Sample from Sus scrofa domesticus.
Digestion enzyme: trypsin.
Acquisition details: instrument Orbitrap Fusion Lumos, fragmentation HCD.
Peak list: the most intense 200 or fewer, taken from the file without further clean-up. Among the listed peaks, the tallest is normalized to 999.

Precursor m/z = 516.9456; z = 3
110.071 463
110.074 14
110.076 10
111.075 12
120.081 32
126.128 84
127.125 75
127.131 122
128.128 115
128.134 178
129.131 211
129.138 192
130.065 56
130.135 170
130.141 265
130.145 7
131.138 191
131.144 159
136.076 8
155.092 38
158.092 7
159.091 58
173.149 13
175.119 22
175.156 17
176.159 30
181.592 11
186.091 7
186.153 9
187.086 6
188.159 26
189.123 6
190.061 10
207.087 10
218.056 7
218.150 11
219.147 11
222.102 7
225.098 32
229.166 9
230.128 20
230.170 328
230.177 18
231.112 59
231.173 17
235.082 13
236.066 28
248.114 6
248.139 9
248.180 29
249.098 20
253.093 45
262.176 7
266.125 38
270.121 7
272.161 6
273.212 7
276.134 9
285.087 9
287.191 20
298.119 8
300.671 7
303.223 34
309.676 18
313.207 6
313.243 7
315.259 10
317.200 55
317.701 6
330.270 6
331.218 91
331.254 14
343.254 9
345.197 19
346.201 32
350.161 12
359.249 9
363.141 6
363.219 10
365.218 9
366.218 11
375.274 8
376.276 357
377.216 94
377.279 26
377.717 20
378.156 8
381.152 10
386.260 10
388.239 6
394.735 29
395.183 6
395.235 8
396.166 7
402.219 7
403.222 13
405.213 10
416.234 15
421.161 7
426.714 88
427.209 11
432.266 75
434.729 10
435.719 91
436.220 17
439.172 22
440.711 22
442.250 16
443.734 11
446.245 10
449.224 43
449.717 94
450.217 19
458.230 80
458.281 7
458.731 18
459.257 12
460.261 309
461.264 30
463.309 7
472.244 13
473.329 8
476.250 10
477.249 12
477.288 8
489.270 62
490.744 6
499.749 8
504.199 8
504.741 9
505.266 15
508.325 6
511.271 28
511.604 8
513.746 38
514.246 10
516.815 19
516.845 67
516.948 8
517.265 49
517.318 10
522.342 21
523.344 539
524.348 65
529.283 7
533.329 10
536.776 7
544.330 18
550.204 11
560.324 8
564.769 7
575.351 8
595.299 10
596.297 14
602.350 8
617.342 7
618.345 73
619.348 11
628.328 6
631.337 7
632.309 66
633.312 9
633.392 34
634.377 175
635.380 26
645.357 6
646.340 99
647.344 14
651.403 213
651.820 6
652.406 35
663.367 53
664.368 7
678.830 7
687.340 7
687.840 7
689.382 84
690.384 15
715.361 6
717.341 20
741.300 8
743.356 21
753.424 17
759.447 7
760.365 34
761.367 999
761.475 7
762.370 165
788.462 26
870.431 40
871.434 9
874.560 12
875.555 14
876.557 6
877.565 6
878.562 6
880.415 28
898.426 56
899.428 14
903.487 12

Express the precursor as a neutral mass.
M = (m/z − 1.00728) × 3 = 1547.815 Da.

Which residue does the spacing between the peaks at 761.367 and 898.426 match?
Spacing 137.059 -> histidine (H), residue mass 137.059.

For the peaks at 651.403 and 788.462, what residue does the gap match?
A gap of 137.059 fits histidine (H), residue mass 137.059.

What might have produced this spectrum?
[TMT6plex]-TEWDHQFK[TMT6plex]
Est. probability: 0.99

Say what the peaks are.
761.367 b_4+, 523.344 y_2+, 110.071 H immonium, 376.276 y_1+, 230.170 cleaved tag, 460.261 b_2+, 130.141 reporter, 651.403 y_3+, 129.131 reporter, 129.138 reporter, 131.138 reporter, 128.134 reporter, 634.377 y_3-NH3+, 130.135 reporter, 762.370 b_4+ isotope, 131.144 reporter, 127.131 reporter, 128.128 reporter, 646.340 b_3+, 449.717 b_5++, 331.218 b_1+, 126.128 reporter, 432.266 a_2+, 127.125 reporter, 618.345 a_3+, 524.348 y_2+ isotope, 159.091 W immonium, 898.426 b_5+, 253.093 DH internal, 870.431 a_5+, 513.746 b_6++, 266.125 HQ internal, 652.406 y_3+ isotope, 633.392 y_3-H2O+, 303.223 a_1+, 225.098 DH-CO internal, 120.081 F immonium, 461.264 b_2+ isotope, 394.735 y_4++, 511.271 precursor-NH3+++, 880.415 b_5-H2O+, 788.462 y_4+, 635.380 y_3-NH3+ isotope, 377.279 y_1+ isotope, 440.711 b_5-H2O++, 439.172 WDH internal, 743.356 b_4-H2O+, 450.217 b_5++ isotope, 231.173 cleaved tag isotope, 442.250 b_2-H2O+, 647.344 b_3+ isotope, 899.428 b_5+ isotope, 111.075 H immonium isotope, 903.487 y_5+, 443.734 y_5-NH3++, 619.348 a_3+ isotope, 381.152 DHQ internal, 514.246 b_6++ isotope, 504.741 b_6-H2O++, 248.139 QF-CO internal, 359.249 y_1-NH3+, 871.434 a_5+ isotope, 276.134 QF internal, 516.948 precursor+++, 395.235 y_4++ isotope, 511.604 precursor-NH3+++ isotope, 536.776 y_6-NH3++, 262.176 y_2++, 130.145 reporter, 628.328 b_3-H2O+

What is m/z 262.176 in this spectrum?
The peak at m/z 262.176 comes from y_2++, that is, the last 2 residues (FK), charge 2+.

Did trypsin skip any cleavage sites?
None were missed.

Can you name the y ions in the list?
y1, y2, y3, y4 and y5.